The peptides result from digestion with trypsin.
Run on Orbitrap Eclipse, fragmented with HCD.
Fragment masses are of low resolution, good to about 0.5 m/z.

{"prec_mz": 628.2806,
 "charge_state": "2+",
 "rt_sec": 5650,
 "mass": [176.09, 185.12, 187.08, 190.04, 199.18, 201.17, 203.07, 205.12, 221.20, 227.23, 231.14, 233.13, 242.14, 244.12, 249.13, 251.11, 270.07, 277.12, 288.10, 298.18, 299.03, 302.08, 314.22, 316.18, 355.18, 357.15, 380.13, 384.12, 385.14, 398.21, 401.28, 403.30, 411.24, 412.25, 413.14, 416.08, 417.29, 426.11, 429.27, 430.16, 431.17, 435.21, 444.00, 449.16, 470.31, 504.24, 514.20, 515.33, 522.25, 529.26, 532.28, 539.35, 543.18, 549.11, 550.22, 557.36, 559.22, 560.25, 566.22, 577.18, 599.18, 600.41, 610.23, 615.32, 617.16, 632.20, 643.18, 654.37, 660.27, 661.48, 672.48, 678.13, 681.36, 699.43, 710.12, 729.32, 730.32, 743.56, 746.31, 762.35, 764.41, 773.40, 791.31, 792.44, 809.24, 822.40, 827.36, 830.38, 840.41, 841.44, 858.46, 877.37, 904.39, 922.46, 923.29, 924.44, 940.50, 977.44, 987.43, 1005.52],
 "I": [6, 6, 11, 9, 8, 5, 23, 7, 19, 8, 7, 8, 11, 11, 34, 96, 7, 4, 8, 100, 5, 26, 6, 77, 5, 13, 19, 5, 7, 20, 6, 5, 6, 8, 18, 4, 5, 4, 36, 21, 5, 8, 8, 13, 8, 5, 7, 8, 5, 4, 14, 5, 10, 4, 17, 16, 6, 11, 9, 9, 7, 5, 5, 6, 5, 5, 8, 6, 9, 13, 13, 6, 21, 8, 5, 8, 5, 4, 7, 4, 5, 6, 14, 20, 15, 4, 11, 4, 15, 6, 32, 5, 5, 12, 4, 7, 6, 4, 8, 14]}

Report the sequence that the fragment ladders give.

The precursor, m/z 628.2806 with charge state 2+, has neutral mass 1254.547 Da.

Stepping through the y ions from the C-terminus, beginning from water plus a proton (19.018):
y2 251.11: +232.09 = perhaps M + T (order unknown)
y3 398.21: +147.10 = F
y(n) 827.36: +429.15 = residues left unassigned
y(n) 940.50: +113.14 = L/I
MH+ minus the last y ion: 315.05 = perhaps E + W (order unknown)

Here is the b series, read from the N-terminus and starting from a proton (1.007):
b2 203.07: +202.06 = perhaps A + M, or D + S, or T + T (order unknown)
b3 316.18: +113.11 = L/I
b4 429.27: +113.09 = L/I
b5 557.36: +128.09 = K/Q
b6 672.48: +115.12 = D
b7 729.32: +56.84 = G
b8 858.46: +129.14 = E
b9 1005.52: +147.06 = F
Final b -> MH+ less water: 232.02 = perhaps M + T (order unknown)

Reading, N- to C-terminus: {202.06}LL(K/Q)DGEF{232.09} (unresolved stretches are given as masses). L = Leu or Ile.

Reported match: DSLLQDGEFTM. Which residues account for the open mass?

202.06 Da is DS, whose residues add up to 202.059.
232.09 Da is TM, whose residues add up to 232.088.
The whole peptide comes to 1254.544 Da, against 1254.547 measured.

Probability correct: 0.99
Fragment assignments: b3-H2O = 298.18 | y2 = 251.11 | b3 = 316.18 | b4 = 429.27 | b8 = 858.46 | b2 = 203.07 | y3 = 398.21 | b5 = 557.36 | b8-H2O = 840.41 | b9 = 1005.52 | b6 = 672.48 | y8-H2O = 922.46 | y7 = 827.36 | y5-H2O = 566.22 | a3 = 288.10 | b9-H2O = 987.43 | y2-H2O = 233.13 | b7 = 729.32 | a4 = 401.28 | b2-H2O = 185.12 | b4-H2O = 411.24 | b6-H2O = 654.37 | y8 = 940.50 | b5-H2O = 539.35 | a9 = 977.44 | a8 = 830.38 | y8-H2O isotope = 923.29